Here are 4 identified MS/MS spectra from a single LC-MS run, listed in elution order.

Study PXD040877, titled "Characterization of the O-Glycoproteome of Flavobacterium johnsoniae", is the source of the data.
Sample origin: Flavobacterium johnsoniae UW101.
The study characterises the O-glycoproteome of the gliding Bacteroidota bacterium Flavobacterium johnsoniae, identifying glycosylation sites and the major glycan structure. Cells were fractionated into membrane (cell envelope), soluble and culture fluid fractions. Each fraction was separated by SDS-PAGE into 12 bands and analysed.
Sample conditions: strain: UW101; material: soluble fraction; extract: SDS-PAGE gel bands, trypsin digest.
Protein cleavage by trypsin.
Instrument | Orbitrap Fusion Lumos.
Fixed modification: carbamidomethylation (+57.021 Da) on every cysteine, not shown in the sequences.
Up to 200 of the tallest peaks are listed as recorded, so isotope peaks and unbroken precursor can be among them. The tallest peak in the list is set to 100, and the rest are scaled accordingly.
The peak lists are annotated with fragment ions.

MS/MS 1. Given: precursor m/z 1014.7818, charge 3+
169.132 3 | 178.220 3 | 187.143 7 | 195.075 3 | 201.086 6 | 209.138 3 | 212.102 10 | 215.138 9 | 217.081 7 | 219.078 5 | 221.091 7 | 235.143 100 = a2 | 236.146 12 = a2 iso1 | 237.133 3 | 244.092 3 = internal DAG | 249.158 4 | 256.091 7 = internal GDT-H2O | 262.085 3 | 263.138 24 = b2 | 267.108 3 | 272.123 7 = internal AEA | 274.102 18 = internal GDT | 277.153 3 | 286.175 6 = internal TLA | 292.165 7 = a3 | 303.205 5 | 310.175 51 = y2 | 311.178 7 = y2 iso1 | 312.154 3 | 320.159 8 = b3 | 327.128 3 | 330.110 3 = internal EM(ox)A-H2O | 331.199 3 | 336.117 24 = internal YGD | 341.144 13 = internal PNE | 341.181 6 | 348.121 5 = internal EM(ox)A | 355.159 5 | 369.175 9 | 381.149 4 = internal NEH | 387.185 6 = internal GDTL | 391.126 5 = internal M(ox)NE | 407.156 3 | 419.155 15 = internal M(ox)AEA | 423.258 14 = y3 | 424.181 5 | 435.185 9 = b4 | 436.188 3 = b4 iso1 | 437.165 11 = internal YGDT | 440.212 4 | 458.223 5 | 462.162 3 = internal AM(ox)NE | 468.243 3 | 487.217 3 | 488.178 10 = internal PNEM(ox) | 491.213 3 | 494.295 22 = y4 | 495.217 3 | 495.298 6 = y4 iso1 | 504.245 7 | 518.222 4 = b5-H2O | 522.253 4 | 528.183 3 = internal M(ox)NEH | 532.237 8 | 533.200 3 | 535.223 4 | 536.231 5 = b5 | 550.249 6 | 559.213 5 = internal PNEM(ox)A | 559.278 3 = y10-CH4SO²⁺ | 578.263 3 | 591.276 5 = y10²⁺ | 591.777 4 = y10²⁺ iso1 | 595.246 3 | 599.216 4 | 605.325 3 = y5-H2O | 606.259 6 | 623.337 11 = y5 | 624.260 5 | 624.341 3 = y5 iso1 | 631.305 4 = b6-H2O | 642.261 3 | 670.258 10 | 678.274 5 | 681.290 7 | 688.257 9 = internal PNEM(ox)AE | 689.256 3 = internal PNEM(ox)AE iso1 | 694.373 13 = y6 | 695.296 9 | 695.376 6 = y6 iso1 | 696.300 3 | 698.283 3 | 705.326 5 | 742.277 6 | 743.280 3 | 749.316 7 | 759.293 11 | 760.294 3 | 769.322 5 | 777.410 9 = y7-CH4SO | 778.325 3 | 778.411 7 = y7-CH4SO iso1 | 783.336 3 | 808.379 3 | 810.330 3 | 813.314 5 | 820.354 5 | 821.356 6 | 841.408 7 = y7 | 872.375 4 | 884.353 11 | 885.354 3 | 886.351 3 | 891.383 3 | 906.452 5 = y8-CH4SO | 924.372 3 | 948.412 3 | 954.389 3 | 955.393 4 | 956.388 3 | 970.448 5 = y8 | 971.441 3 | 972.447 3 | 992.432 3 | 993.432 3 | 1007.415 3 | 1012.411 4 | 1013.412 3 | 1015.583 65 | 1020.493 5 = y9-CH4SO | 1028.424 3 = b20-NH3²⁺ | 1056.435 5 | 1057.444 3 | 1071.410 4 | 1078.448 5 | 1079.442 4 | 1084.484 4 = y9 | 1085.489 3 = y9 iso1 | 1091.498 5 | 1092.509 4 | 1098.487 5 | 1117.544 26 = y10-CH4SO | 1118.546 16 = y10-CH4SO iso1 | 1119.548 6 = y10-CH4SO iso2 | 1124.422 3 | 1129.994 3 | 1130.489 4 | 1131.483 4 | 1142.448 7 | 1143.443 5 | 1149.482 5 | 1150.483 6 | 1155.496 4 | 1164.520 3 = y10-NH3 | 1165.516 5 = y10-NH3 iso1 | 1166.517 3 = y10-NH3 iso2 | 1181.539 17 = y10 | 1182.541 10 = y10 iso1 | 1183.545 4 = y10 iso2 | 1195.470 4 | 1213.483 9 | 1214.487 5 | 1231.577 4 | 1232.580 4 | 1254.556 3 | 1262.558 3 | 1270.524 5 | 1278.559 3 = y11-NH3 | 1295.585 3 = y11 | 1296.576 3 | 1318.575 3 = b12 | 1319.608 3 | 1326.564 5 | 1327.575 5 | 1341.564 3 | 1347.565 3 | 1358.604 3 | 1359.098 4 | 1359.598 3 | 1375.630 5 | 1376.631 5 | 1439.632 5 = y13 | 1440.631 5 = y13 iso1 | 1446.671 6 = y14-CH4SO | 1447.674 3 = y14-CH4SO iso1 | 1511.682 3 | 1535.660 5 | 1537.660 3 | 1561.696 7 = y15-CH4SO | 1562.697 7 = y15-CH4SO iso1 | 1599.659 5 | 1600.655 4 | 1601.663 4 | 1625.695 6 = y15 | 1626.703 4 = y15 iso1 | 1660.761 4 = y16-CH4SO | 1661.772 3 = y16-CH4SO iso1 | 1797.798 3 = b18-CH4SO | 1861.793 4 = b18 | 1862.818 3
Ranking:
1. VYGDTLAAM(ox)NEHVDAGSNPNEM(ox)AEAIYK	0.99
Mass error: -4.8 ppm
Matched intensity: 53%

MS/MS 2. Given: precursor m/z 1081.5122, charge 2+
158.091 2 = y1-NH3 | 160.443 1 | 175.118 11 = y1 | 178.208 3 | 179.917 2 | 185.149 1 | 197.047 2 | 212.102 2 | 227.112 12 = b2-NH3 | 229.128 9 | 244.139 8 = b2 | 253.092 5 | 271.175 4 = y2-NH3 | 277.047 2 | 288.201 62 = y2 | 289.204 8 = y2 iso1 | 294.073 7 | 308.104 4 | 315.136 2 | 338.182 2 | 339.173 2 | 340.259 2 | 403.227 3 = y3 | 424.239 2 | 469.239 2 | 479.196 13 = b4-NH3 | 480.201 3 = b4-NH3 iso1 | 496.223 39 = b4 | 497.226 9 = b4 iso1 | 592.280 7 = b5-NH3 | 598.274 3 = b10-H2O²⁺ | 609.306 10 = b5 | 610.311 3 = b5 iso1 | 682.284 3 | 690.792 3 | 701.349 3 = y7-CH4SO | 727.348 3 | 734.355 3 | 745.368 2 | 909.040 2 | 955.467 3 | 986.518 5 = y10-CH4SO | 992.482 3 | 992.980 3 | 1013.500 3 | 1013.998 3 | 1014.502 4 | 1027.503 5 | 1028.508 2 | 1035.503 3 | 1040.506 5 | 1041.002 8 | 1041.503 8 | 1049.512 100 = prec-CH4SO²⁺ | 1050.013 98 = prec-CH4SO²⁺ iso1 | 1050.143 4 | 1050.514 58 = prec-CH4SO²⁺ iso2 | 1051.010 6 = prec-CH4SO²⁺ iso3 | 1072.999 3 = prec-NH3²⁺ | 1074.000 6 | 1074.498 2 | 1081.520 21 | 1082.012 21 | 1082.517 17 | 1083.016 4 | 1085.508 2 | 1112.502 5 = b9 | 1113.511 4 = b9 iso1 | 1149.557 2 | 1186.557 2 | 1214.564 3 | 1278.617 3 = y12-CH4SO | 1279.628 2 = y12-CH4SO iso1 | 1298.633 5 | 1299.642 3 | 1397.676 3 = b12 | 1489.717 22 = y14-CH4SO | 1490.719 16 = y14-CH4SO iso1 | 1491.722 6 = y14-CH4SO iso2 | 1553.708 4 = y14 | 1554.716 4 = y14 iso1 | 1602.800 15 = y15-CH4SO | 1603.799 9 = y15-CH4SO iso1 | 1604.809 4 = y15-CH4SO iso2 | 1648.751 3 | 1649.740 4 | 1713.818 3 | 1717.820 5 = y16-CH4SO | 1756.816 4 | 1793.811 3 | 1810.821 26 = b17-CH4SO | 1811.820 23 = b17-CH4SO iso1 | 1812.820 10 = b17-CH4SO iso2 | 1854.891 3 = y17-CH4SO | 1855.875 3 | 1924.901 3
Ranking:
1. SRHDLPNYETIASAGM(ox)DLR	0.90
Mass error: -5.7 ppm
Matched intensity: 73%

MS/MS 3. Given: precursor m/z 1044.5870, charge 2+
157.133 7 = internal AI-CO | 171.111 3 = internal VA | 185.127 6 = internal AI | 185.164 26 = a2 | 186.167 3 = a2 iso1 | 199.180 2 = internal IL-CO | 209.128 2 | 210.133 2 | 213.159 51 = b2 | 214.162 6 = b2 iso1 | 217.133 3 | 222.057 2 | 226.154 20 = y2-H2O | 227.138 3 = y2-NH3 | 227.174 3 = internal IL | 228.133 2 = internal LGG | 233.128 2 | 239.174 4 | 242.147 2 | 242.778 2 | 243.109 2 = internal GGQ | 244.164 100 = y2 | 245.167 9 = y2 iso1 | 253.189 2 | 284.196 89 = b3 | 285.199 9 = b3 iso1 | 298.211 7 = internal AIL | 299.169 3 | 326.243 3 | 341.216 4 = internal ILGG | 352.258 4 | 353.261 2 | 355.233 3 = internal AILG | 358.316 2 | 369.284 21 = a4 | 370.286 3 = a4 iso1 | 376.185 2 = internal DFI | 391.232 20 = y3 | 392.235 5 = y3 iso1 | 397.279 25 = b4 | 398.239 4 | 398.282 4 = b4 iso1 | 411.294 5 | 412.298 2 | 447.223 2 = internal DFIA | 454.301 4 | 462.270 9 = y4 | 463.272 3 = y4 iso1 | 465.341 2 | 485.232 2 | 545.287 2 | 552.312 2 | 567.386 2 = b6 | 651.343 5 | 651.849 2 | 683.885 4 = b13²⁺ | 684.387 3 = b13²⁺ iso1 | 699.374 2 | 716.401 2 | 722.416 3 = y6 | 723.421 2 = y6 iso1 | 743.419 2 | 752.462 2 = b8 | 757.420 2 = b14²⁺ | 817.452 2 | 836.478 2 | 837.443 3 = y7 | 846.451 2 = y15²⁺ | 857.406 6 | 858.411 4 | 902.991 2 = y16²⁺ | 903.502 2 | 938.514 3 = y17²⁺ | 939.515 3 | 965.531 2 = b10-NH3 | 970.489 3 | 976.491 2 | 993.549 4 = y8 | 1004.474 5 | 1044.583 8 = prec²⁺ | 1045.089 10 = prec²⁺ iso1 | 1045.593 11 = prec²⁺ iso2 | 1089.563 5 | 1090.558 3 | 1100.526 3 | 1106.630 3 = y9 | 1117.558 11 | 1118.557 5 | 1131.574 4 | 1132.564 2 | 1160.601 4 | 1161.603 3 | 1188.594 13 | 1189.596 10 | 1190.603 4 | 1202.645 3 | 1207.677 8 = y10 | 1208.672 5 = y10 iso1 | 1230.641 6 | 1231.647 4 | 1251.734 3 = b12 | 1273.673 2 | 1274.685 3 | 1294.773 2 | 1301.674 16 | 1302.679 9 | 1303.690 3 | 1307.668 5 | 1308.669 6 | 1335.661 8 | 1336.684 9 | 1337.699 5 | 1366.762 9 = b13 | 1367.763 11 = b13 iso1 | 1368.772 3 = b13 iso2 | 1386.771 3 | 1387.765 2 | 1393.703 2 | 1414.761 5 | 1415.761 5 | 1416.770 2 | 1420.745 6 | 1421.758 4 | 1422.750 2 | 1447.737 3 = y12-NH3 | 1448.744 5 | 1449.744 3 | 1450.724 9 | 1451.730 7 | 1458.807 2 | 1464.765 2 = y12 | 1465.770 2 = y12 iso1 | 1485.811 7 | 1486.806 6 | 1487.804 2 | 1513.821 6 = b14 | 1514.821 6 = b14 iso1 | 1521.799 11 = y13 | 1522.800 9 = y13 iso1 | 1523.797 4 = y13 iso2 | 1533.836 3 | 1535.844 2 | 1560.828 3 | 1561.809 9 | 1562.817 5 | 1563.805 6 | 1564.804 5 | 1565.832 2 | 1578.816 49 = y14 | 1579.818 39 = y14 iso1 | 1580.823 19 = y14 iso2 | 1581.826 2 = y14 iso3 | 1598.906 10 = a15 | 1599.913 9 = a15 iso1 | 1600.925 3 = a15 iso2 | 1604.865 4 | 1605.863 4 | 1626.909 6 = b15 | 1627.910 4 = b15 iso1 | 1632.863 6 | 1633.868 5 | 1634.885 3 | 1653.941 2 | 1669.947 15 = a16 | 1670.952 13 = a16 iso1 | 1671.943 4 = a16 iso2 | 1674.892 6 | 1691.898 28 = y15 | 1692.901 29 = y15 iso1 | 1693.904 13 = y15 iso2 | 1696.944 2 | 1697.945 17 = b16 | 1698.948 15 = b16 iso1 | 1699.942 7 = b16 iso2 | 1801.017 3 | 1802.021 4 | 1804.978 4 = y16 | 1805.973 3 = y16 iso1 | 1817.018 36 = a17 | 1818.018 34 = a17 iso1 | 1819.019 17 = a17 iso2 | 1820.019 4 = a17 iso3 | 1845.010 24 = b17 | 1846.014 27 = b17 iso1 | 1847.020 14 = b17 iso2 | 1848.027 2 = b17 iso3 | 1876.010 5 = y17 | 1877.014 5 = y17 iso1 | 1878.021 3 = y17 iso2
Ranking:
1. LVAILGGQETIRDFIAFPK	0.99
Mass error: -8.8 ppm
Matched intensity: 73%

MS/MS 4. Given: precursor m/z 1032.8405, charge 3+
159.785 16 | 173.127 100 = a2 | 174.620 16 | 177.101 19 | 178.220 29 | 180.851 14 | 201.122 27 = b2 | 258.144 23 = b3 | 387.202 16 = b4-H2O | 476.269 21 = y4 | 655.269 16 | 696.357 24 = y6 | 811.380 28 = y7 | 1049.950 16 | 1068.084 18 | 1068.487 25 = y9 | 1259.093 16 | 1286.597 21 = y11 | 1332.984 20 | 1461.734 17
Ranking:
1. TVGFEQSQIVDASHVLVFAAWDGYSLEK	0.90
Mass error: -7.9 ppm
Matched intensity: 59%